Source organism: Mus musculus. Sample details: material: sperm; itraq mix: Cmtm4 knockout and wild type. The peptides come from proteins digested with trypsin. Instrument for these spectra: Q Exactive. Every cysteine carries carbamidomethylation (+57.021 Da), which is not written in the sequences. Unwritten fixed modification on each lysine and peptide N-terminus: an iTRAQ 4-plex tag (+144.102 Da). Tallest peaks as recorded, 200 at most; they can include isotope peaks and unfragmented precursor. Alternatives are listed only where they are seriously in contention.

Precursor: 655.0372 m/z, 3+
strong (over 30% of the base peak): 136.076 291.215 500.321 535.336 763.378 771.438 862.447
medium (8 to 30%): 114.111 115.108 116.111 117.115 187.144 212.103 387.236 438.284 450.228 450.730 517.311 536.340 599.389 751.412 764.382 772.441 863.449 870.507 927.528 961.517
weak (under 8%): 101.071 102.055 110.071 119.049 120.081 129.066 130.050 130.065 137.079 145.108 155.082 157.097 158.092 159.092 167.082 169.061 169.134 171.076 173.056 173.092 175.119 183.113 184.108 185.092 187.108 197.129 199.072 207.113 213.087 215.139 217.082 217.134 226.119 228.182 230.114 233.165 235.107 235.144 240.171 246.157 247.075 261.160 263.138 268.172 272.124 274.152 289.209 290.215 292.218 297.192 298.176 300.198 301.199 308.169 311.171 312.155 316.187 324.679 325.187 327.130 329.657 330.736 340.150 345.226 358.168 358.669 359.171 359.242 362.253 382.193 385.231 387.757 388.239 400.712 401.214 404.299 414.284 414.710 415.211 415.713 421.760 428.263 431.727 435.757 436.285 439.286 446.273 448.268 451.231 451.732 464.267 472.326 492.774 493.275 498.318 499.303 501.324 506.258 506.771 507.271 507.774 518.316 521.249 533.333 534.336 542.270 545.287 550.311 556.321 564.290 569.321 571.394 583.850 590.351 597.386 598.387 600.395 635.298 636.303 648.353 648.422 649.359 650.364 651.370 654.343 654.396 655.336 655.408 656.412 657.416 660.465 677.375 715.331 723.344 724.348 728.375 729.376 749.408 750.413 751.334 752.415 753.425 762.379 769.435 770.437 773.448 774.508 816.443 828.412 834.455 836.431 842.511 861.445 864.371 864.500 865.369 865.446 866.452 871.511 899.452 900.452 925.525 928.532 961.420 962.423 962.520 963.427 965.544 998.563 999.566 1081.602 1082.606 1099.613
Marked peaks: 291.215 y1 +K; 438.284 y2 +F; 535.336 y3 +P; 268.172 y3 2+; 650.364 y4 +D; 751.412 y5 +T; 864.500 y6 +I; 965.544 y7 +T; 274.152 b1 +E; 387.236 b2 +I; 500.321 b3 +L; 599.389 b4 +V; 771.438 b6 +GD; 870.507 b7 +V; 927.528 b8 +G; 998.563 b9 +A; 1099.613 b10 +T; 1081.602 b10-H2O; 246.157 a1; 359.242 a2; 472.326 a3; 571.394 a4; 842.511 a7; 101.071 GA-CO internal; 129.066 GA internal; 155.082 AT-H2O internal; 157.097 VG internal; 173.056 GD internal; 173.092 AT internal; 185.092 DP-CO internal; 187.144 TI-CO internal; 197.129 TI-H2O internal; 199.072 TD-H2O internal; 212.103 GAT-H2O internal; 213.087 DP internal; 215.139 TI internal; 217.082 TD internal; 230.114 GAT internal; 272.124 VGD internal; 298.176 TIT-H2O internal; 316.187 TIT internal; 102.055 immonium E; 120.081 immonium F; 145.108 intact tag; 114.111 reporter ion; 115.108 reporter ion; 116.111 reporter ion; 117.115 reporter ion; 292.218 y1 13C; 388.239 b2 13C; 439.286 y2 13C; 501.324 b3 13C; 536.340 y3 13C; 600.395 b4 13C; 651.370 y4 13C; 752.415 y5 13C; 753.425 y5 13C2; 772.441 b6 13C; 773.448 b6 13C2; 871.511 b7 13C; 928.532 b8 13C; 999.566 b9 13C; 1082.606 b10-H2O 13C
Proposed sequence: EILVGDVGATITDPFK
Confidence: 0.99
Could also be: none found
Molecular formula: C84[13C]6H147N19[15N]2O27
Calculated mass: 1962.0917 Da
Intensity explained: 57%
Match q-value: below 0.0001
Measured neutral mass: 1962.090 Da
Order not shown by the fragments: G5-D6